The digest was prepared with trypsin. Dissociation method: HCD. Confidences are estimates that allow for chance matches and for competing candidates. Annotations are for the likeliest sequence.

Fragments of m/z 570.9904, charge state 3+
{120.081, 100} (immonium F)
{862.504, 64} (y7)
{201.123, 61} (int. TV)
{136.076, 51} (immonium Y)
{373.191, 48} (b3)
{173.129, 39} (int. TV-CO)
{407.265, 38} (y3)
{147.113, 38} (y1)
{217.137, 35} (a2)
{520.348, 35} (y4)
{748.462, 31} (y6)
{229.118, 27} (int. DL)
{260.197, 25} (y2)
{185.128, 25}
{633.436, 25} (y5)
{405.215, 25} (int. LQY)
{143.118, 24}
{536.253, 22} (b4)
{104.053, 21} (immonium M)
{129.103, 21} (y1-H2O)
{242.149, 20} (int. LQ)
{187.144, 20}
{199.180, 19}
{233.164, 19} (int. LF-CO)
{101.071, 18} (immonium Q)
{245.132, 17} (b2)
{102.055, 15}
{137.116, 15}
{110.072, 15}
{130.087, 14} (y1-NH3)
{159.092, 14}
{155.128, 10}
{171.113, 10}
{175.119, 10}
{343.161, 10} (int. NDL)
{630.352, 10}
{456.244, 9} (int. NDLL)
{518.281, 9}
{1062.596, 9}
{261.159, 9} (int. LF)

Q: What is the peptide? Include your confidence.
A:
- MLQYLTVNDLLFLK (confidence 0.99)

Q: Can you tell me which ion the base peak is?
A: That peak, m/z 120.081, is immonium F: the immonium ion of phenylalanine.

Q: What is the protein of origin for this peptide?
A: Liprin-beta-2 (PPFIBP2, Q8ND30), residues 660 to 673.